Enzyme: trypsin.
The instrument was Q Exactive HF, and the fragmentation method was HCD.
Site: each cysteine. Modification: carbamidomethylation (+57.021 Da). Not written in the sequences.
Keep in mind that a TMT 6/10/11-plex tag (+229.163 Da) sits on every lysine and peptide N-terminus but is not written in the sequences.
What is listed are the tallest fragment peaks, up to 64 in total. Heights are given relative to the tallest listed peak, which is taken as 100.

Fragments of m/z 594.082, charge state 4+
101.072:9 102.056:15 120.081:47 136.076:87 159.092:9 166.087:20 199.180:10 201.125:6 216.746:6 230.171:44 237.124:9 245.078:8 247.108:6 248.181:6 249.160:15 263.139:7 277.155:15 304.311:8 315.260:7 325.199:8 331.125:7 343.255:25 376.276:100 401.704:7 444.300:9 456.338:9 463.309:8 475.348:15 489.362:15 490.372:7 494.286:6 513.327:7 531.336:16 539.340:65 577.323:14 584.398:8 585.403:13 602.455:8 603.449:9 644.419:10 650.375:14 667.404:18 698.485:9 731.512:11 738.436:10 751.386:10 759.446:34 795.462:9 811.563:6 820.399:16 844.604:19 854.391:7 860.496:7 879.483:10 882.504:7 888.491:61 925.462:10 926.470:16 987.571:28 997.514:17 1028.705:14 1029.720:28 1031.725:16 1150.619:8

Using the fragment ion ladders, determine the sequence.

Taking the precursor at m/z 594.082 with its charge of 4+, we get a neutral mass of 2372.299 Da.

y series, read from the C-terminus, beginning at water plus a proton (19.018):
y1 376.276: +357.258 = K(+229.16)
y2 539.340: +163.064 = Y
y3 667.404: +128.064 = Q
y4 738.436: +71.032 = A
y5 795.462: +57.026 = G
y7 997.514: +202.052 = possibly D + S
Taking the last y ion from MH+ leaves 1375.79 = unidentified residues

b fragments, read from the N-terminus, starting with one proton (1.007):
b2 444.300: +443.293 = possibly L/I + T, after taking off the terminal +229.16
b3 531.336: +87.036 = S
b4 644.419: +113.083 = L/I
b5 759.446: +115.027 = D
b6 888.491: +129.045 = E
b7 987.571: +99.080 = V
b8 1150.619: +163.048 = Y

Given the precursor mass, the b ion at 1150.619 and the y ion at 997.514 break bonds that are 226.18 apart: perhaps L/I + L/I

Together the steps give [443.293]SLDEVY[226.18][202.052]GAQYK, with each open stretch written as its mass. I and L are not distinguished.

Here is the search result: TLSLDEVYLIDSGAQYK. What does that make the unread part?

- [TMT6plex]-TL: calculated 443.295, observed 443.293
- LI: calculated 226.168, observed 226.18
- DS: calculated 202.059, observed 202.052
The whole peptide comes to 2372.288 Da, against 2372.299 measured.

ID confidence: almost certain
Annotation:
- immonium Q, 101.072
- immonium E, 102.056
- immonium Y, 136.076
- int LS, 201.125
- tag ion, 230.171
- int DE, 245.078
- int YL-CO, 249.160
- int VY, 263.139
- int YL, 277.155
- int DSGA, 331.125
- y1, 376.276
- b2, 444.300
- b3-H2O, 513.327
- b3, 531.336
- y2, 539.340
- b4, 644.419
- y3-NH3, 650.375
- y3, 667.404
- y4, 738.436
- b5, 759.446
- y5, 795.462
- a6, 860.496
- b6, 888.491
- b7, 987.571
- y7, 997.514
- b8, 1150.619